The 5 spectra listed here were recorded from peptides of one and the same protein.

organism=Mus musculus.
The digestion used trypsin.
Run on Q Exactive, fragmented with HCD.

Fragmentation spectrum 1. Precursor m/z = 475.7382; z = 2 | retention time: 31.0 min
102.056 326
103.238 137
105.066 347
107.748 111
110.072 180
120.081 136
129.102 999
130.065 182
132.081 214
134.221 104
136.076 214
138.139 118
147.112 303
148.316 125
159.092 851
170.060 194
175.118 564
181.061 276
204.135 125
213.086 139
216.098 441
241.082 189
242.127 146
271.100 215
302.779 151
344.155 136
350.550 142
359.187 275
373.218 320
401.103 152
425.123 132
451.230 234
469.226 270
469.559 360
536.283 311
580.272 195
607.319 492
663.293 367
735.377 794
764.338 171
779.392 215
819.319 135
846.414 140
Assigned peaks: 175.118 (y1 +R) | 373.218 (y3 +PT) | 536.283 (y4 +Y) | 607.319 (y5 +A) | 735.377 (y6 +Q) | 216.098 (b2 +SQ) | 344.155 (b3 +Q) | 359.187 (y6-H2O++) | 846.414 (y7-NH3) | 136.076 (Y immonium)
Likeliest peptide: SQQAYPTR - very strong, 99%

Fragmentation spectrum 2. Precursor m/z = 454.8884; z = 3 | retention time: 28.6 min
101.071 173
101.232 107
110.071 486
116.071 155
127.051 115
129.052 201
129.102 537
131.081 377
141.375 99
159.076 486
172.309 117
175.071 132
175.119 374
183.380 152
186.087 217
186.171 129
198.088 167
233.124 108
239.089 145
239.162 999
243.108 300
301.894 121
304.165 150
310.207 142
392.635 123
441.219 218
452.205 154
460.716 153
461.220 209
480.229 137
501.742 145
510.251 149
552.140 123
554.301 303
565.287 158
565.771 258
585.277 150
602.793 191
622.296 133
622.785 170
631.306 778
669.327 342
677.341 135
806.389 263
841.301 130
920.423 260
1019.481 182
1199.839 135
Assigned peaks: 175.119 (y1 +R) | 304.165 (y2 +E) | 441.219 (y3 +H) | 554.301 (y4 +L) | 669.327 (y5 +D) | 806.389 (y6 +H) | 920.423 (y7 +N) | 460.716 (y7++) | 510.251 (y8++ +V) | 602.793 (y10++ +GQ) | 631.306 (y11++ +G) | 159.076 (b2 +TG) | 452.205 (y7-NH3++) | 501.742 (y8-NH3++) | 565.287 (y9-H2O++) | 565.771 (y9-NH3++) | 622.296 (y11-H2O++) | 622.785 (y11-NH3++) | 198.088 (b3-H2O) | 131.081 (a2) | 186.087 (GQ internal) | 243.108 (GGQ internal) | 101.071 (Q immonium) | 110.071 (H immonium)
Likeliest peptide: TGGQVNHDLHER - very strong, 99%

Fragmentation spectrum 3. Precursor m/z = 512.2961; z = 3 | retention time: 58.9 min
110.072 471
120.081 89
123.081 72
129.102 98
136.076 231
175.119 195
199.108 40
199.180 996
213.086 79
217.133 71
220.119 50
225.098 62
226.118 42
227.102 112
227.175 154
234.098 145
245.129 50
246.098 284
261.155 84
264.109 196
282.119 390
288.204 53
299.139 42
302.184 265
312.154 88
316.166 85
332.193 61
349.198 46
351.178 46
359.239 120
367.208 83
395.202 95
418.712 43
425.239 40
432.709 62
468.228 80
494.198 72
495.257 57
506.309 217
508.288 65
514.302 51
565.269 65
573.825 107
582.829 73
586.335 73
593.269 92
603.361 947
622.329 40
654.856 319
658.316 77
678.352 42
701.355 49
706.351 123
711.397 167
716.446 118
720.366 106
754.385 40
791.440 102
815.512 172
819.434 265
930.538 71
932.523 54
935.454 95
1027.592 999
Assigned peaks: 175.119 (y1 +R) | 288.204 (y2 +L) | 359.239 (y3 +A) | 506.309 (y4 +F) | 603.361 (y5 +P) | 302.184 (y5++) | 716.446 (y6 +L) | 815.512 (y7 +V) | 930.538 (y8 +D) | 1027.592 (y9 +P) | 514.302 (y9++) | 582.829 (y10++ +H) | 654.856 (y12++ +GS) | 711.397 (y13++ +I) | 227.175 (b2 +LI) | 508.288 (b5 +GSH) | 720.366 (b7 +PD) | 819.434 (b8 +V) | 932.523 (b9 +L) | 586.335 (y5-NH3) | 573.825 (y10-H2O++) | 199.180 (a2) | 791.440 (a8) | 213.086 (PD internal) | 217.133 (PF-CO internal) | 225.098 (SH internal) | 245.129 (PF internal) | 264.109 (GSH-H2O internal) | 282.119 (GSH internal) | 312.154 (PDV internal) | 316.166 (PFA internal) | 395.202 (IGSH internal) | 425.239 (PDVL internal) | 110.072 (H immonium) | 120.081 (F immonium)
Likeliest peptide: LIGSHPDVLPFALR - very strong, 99%
Apparently also in the isolation window: RHPYFYAPELLYYANK, 4+, precursor 512.01. Ions: 261.155 (y2) | 332.193 (y3) | 495.257 (y4) | 658.316 (y5) | 701.355 (b5) | 935.454 (b7)

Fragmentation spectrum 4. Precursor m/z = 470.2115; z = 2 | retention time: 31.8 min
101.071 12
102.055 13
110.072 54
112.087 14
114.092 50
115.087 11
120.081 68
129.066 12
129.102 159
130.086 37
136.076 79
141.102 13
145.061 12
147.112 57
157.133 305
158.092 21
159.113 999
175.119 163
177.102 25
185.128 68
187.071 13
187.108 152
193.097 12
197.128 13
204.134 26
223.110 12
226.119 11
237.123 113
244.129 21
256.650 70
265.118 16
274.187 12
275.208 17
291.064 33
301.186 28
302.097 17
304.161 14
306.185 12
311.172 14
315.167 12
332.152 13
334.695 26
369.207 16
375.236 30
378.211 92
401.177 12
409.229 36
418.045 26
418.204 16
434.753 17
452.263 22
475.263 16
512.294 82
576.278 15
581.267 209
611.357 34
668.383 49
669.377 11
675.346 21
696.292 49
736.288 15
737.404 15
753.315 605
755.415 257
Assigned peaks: 175.119 (y1 +R) | 304.161 (y2 +E) | 418.204 (y3 +N) | 581.267 (y4 +Y) | 696.292 (y5 +D) | 753.315 (y6 +G) | 187.108 (b2 +SV) | 244.129 (b3 +G) | 158.092 (y1-NH3) | 401.177 (y3-NH3) | 736.288 (y6-NH3) | 226.119 (b3-H2O) | 159.113 (a2) | 102.055 (E immonium) | 112.087 (R-NH3 immonium) | 136.076 (Y immonium)
Likeliest peptide: SVGDYNER - very strong, 99%

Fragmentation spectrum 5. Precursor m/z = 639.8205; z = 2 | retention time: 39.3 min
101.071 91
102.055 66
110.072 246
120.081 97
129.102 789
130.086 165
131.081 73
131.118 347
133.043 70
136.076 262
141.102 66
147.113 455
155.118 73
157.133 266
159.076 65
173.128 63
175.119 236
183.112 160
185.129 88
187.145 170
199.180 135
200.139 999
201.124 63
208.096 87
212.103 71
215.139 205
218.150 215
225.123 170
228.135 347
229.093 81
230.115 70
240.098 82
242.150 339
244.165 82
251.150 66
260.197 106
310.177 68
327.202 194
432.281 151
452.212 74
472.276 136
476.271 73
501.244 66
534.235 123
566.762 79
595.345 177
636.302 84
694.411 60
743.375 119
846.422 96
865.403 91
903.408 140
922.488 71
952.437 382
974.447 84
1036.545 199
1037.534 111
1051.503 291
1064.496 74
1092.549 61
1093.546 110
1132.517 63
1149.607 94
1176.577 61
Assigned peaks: 147.113 (y1 +K) | 260.197 (y2 +L) | 476.271 (y4 +SE) | 636.302 (y5 +C(+57.02)) | 865.403 (y7 +TQ) | 952.437 (y8 +S) | 1051.503 (y9 +V) | 228.135 (b2 +NL) | 327.202 (b3 +V) | 1132.517 (b10) | 129.102 (y1-H2O) | 130.086 (y1-NH3) | 310.177 (b3-NH3) | 200.139 (a2) | 101.071 (Q immonium) | 102.055 (E immonium) | 133.043 (C(cam) immonium)
Likeliest peptide: NLVSTQC(+57.02)SELK - very strong, 99%
Apparently also in the isolation window: LQNNNVYTIAK, 2+, precursor 639.35. Ions: 218.150 (y2) | 242.150 (b2) | 432.281 (y4) | 595.345 (y5) | 694.411 (y6) | 1036.545 (y9)

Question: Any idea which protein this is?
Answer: Midasin (Mdn1, A2ANY6).